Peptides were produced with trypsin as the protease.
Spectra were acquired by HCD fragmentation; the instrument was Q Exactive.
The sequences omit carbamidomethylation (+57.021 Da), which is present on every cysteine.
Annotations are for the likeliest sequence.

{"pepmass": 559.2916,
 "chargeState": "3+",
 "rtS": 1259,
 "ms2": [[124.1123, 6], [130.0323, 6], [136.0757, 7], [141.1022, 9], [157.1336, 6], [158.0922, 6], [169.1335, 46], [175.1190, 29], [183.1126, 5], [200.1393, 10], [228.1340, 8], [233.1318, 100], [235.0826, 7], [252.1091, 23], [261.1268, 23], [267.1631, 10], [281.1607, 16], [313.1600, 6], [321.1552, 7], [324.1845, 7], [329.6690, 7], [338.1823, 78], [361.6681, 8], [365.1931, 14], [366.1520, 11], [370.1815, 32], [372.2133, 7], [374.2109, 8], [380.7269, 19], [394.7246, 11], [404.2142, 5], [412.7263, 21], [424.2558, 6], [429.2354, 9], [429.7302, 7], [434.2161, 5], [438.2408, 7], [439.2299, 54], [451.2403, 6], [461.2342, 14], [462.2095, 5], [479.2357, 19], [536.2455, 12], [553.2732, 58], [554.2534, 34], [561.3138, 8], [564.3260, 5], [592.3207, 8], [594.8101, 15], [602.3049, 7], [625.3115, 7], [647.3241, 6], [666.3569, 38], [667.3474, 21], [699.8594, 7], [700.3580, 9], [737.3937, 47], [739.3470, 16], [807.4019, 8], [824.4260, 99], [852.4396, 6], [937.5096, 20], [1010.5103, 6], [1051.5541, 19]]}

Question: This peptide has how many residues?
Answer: 14 amino acid residues.

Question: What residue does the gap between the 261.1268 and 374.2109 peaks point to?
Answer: The gap amounts to 113.0841; the matching residue is leucine or isoleucine (L/I) at residue mass 113.0841.

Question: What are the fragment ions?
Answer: Y immonium 136.0757; y1-NH3 158.0922; y1 175.1190; int. IN-CO 200.1393; int. IN 228.1340; a2 233.1318; int. NH 252.1091; b2 261.1268; b5 2+ 313.1600; y2-NH3 321.1552; y2 338.1823; b6-NH3 2+ 361.6681; int. INH 365.1931; int. NHN 366.1520; b6 2+ 370.1815; b3 374.2109; b4-CH4SO 424.2558; y3 439.2299; b8-H2O 2+ 461.2342; int. INHN 479.2357; y4-NH3 536.2455; y4 553.2732; b5-CH4SO 561.3138; y10 2+ 594.8101; b5 625.3115; y5 666.3569; y12-NH3 2+ 699.8594; y12-NH3 2+ isotope 700.3580; y6 737.3937; y7-NH3 807.4019; y7 824.4260; b7 852.4396; y8 937.5096; b9 1010.5103; y9 1051.5541

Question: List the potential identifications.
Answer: M(+15.99)IINHNISALNTYR 99%

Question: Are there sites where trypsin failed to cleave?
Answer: None.